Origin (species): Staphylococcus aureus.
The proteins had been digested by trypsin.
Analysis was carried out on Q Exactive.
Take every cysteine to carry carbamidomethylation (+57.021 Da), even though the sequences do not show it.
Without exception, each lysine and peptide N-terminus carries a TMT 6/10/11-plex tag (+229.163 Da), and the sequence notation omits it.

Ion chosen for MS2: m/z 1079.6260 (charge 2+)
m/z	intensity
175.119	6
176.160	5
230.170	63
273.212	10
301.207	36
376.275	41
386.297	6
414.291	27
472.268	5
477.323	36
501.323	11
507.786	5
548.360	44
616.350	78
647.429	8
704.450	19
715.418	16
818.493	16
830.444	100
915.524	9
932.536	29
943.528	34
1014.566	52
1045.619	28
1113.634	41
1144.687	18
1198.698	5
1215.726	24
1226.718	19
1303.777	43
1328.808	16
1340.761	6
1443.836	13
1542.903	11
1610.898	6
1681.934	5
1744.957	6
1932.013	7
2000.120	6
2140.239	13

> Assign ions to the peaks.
{"whole tag": 230.170, "a1": 273.212, "b1": 301.207, "y1": 376.275, "a2": 386.297, "b2": 414.291, "y2": 477.323, "b3": 501.323, "y3": 548.360, "b4": 616.350, "y4": 647.429, "y5": 704.450, "b5": 715.418, "y6": 818.493, "b6": 830.444, "y7": 932.536, "b7": 943.528, "b8": 1014.566, "y8": 1045.619, "b9": 1113.634, "y9": 1144.687, "y10-NH3": 1198.698, "y10": 1215.726, "b10": 1226.718, "y11": 1328.808, "b11": 1340.761, "y12": 1443.836, "y13": 1542.903, "b14": 1610.898, "b15": 1681.934, "y15": 1744.957}

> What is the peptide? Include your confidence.
ALSDVDIAVINNGVATK
Confidence: 0.99